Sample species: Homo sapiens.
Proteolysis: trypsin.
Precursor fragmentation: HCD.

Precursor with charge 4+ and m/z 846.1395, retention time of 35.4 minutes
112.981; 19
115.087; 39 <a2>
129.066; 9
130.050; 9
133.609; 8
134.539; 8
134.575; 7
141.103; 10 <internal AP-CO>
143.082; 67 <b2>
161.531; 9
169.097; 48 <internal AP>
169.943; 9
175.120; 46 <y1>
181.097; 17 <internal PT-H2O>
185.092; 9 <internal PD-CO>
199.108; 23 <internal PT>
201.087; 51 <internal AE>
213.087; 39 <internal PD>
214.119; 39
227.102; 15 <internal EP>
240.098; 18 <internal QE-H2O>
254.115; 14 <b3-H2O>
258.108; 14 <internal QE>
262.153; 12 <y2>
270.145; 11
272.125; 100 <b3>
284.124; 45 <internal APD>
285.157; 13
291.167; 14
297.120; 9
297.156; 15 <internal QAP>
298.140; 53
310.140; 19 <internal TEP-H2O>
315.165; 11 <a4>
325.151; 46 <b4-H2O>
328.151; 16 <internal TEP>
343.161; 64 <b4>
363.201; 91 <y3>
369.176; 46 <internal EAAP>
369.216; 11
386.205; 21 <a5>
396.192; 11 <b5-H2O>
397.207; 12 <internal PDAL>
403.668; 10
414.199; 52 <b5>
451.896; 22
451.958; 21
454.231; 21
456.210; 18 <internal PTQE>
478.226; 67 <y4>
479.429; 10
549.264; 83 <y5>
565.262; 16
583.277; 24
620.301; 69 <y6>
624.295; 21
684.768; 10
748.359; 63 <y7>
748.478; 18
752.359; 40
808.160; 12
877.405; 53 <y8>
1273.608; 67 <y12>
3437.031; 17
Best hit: AAEAAPPTQEAQGETEPTEQAPDALEQAADTSR picked at isotope +1
Confidence: good
Modifications: none
Backbone bonds with an ion: 13 of 32
Source protein: Cell cycle and apoptosis regulator protein 2 (CCAR2, Q8N163)
Residues: 447-479
Precursor neutral mass: 3380.529 Da (M+1 peak)